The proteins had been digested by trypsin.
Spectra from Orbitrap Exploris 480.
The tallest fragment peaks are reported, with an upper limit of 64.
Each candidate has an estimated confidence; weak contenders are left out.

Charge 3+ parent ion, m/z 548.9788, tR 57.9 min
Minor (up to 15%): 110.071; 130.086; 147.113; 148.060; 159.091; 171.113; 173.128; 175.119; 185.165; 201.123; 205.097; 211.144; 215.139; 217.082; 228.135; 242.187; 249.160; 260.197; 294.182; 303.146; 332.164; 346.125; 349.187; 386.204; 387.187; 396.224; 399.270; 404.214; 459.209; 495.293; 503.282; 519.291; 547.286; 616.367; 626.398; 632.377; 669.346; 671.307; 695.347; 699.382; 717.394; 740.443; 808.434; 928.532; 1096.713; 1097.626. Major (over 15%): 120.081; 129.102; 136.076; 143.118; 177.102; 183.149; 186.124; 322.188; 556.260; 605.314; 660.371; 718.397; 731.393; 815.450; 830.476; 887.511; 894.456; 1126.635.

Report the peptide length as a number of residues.
The peptide is 15 residues long.

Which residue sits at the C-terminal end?
Residue: lysine (K).

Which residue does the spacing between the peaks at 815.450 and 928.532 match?
The gap amounts to 113.082; the matching residue is leucine or isoleucine (L/I) at residue mass 113.084.

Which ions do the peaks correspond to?
y1-H2O (129.102); y1-NH3 (130.086); immonium Y (136.076); a2 (143.118); y1 (147.113); b2 (171.113); int IS-CO (173.128); int LP-CO (183.149); int GK (186.124); int IS (201.123); int LP (211.144); int TL (215.139); int SE (217.082); y2-H2O (242.187); y2 (260.197); int SEE (346.125); int YGK (349.187); int ISEE (459.209); b5 (519.291); int PISEE (556.260); y5 (605.314); int PISEEI (669.346); b7-H2O (699.382); b7 (717.394); y6 (718.397); y7 (815.450); b8 (830.476); y8 (928.532); y10 (1126.635)

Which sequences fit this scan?
GLYGKPTLPISEEIK [99%]